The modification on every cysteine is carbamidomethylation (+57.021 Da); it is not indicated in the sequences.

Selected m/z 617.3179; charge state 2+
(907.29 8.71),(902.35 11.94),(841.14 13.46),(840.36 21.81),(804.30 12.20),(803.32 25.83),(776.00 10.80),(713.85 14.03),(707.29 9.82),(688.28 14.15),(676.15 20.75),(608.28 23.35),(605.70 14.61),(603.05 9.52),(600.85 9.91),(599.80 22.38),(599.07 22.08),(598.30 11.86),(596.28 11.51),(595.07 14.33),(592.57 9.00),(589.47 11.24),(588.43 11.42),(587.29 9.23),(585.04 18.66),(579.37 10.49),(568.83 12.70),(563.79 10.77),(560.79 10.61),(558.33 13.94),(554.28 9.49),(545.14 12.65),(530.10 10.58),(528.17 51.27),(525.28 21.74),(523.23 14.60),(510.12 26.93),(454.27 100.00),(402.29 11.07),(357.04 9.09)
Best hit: IAM(+15.99)VDGTQINR (99%)
Formula: C50H88N16O18S
Theoretical neutral mass: 1232.6183 Da
Share of listed intensity explained: 29%
Neutral mass: 1232.621 Da
Fragment matches:
m/z 402.29: y3 or y7^2
m/z 525.28: y9^2
m/z 528.17: b5-H2O
m/z 530.10: y4
m/z 560.79: y10^2
m/z 603.05: b6
m/z 608.28: p-H2O^2
m/z 688.28: y6
m/z 803.32: y7
m/z 804.30: y7 M+1
m/z 902.35: y8

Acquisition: Enzyme used for proteolysis: trypsin. Peptide fragmentation: CID. Fragments were measured at unit resolution, so match them within 0.5 m/z.